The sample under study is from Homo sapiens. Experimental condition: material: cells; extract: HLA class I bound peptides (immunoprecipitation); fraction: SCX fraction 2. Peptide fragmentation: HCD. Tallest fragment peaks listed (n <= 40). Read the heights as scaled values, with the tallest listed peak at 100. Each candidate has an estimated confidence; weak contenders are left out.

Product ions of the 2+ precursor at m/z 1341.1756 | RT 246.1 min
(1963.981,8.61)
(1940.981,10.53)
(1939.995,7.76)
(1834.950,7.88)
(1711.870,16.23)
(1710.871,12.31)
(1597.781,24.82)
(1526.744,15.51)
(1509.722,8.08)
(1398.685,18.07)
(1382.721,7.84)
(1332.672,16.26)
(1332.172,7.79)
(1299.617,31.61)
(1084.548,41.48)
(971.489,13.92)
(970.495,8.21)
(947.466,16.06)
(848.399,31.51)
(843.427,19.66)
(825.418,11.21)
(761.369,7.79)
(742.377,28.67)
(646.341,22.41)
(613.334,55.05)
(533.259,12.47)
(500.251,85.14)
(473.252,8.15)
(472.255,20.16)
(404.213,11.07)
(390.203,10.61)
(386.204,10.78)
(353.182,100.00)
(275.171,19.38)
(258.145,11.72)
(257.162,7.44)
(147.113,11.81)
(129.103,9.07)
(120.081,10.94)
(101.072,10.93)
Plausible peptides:
1. [-17.0265]-QLQFLETQLAQVSQHVSDLEEQK, 99%
Modifications: cyclisation to pyroglutamate on the N-terminus; Molecular formula: C117H185N31O41; Backbone bonds with an ion: 18 of 22; Protein: FYVE and coiled-coil domain-containing protein 1 (FYCO1, Q9BQS8); Location: 514-536; Order taken from the database: Q1-Q3, S13-H15
Peak assignments: 147.113 [y1 +K], 275.171 [y2 +Q], 404.213 [y3 +E], 533.259 [y4 +E], 646.341 [y5 +L], 761.369 [y6 +D], 848.399 [y7 +S], 947.466 [y8 +V], 1299.617 [y11 +SQH], 1398.685 [y12 +V], 1526.744 [y13 +Q], 1597.781 [y14 +A], 1710.871 [y15 +L], 970.495 [y17^2 +TQ], 353.182 [b3 +[-17.0265]-QLQ], 500.251 [b4 +F], 613.334 [b5 +L], 742.377 [b6 +E], 843.427 [b7 +T], 971.489 [b8 +Q], 1382.721 [b12], 129.103 [y1-18], 257.162 [y2-18], 258.145 [y2-17], 386.204 [y3-18], 1509.722 [y13-17], 825.418 [b7-18], 472.255 [a4], 1332.172 [p-18^2], 1332.672 [p-17^2], 390.203 [internal-FLE], 101.072 [imm(Q)], 120.081 [imm(F)], 1711.870 [y15 isotope]